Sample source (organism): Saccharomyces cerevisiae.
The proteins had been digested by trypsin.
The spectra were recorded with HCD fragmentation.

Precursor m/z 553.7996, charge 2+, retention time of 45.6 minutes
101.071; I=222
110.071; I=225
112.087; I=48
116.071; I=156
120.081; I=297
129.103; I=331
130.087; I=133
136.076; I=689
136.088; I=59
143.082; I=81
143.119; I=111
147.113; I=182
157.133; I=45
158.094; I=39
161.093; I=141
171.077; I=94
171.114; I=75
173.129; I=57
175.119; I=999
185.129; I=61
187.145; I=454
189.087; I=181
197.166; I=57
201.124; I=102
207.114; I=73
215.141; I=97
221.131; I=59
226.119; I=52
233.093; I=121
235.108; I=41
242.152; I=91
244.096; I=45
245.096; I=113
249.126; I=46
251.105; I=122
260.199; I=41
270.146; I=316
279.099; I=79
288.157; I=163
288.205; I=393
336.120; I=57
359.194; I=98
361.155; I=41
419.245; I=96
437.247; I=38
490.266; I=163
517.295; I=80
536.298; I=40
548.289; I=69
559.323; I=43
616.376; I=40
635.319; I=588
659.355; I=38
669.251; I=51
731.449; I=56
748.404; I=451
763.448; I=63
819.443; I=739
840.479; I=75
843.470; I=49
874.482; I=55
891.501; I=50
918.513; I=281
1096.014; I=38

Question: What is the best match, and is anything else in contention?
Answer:
#1 STVAISEIMR [99%]

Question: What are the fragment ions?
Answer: 175.12 -> y1; 419.25 -> y3; 548.29 -> y4; 635.32 -> y5; 748.40 -> y6; 819.44 -> y7; 918.51 -> y8; 189.09 -> b2; 288.16 -> b3; 359.19 -> b4; 158.09 -> y1-NH3; 171.08 -> b2-H2O; 270.15 -> b3-H2O; 161.09 -> a2; 143.12 -> internal VA-CO; 157.13 -> internal AI-CO; 171.11 -> internal VA; 173.13 -> internal TV-CO; 185.13 -> internal AI; 201.12 -> internal TV; 112.09 -> R-NH3 immonium

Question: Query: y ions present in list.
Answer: y1, y3, y4, y5, y6, y7 and y8.

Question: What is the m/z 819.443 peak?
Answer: The ion y7 gives the peak at m/z 819.443; it corresponds to the last 7 residues (AISEIMR), charge 1+.